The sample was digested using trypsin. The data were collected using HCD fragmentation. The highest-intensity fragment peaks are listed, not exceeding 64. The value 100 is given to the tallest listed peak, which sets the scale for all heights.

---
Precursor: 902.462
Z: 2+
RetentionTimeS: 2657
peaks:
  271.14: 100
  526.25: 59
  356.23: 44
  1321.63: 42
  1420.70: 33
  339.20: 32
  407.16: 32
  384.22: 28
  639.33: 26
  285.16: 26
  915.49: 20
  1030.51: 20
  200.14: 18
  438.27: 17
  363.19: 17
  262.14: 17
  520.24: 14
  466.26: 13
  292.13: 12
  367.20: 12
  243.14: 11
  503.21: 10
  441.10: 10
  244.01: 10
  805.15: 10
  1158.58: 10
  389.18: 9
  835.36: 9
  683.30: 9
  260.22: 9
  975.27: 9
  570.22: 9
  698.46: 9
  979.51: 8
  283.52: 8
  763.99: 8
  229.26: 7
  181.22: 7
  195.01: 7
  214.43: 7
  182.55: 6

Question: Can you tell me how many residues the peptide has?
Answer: Residues: 15.

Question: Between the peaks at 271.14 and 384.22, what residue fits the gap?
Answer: The gap is 113.08, which matches leucine or isoleucine (L/I), residue mass 113.08.

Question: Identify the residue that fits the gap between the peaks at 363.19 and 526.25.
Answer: Between the peaks lies a gap of 163.06, matching tyrosine (Y), for which the residue mass is 163.06.

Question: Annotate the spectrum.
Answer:
| m/z | ion |
|---|---|
| 243.14 | a3+ |
| 262.14 | y2+ |
| 271.14 | b3+ |
| 285.16 | int. GNI |
| 292.13 | int. YQ |
| 356.23 | a4+ |
| 363.19 | y3+ |
| 367.20 | b4-NH3+ |
| 384.22 | b4+ |
| 407.16 | int. YQD |
| 466.26 | b5-NH3+ |
| 520.24 | int. QDYL |
| 526.25 | y4+ |
| 570.22 | int. YQDY |
| 639.33 | y5+ |
| 915.49 | y7+ |
| 1030.51 | y8+ |
| 1158.58 | y9+ |
| 1321.63 | y10+ |
| 1420.70 | y11+ |

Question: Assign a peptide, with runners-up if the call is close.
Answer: {"VGNIVYQDYLIYTDK": "confident"}